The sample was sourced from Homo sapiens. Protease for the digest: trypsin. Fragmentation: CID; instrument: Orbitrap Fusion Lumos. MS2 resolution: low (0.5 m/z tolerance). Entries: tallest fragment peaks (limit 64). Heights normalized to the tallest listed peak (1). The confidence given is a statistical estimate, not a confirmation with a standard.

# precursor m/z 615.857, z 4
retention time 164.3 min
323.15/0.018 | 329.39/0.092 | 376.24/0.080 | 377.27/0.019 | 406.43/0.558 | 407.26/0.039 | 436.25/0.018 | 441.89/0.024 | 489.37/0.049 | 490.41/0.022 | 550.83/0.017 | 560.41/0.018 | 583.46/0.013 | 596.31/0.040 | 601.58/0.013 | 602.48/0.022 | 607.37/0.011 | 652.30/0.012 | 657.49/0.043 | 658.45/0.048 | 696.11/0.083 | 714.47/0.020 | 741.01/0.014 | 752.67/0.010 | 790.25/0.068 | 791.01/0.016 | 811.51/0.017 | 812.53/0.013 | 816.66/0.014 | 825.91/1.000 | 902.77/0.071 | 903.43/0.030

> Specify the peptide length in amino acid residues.
Its length is 19 residues.

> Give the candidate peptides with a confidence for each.
1) [TMT6plex]-VINIC[Carbamidomethyl]AHVLDDVAPGPAIK[TMT6plex] | confident

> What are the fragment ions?
825.91  b13 2+
406.43  y6 2+
329.39  y4 2+ or b1
376.24  y1
902.77  b15 2+
790.25  b12 2+
489.37  y2
657.49  y4
441.89  y7 2+
490.41  y2 isotope
377.27  y1 isotope

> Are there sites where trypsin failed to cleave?
No, none.

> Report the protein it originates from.
Huntingtin (HTT, P42858), residues 1148 to 1166.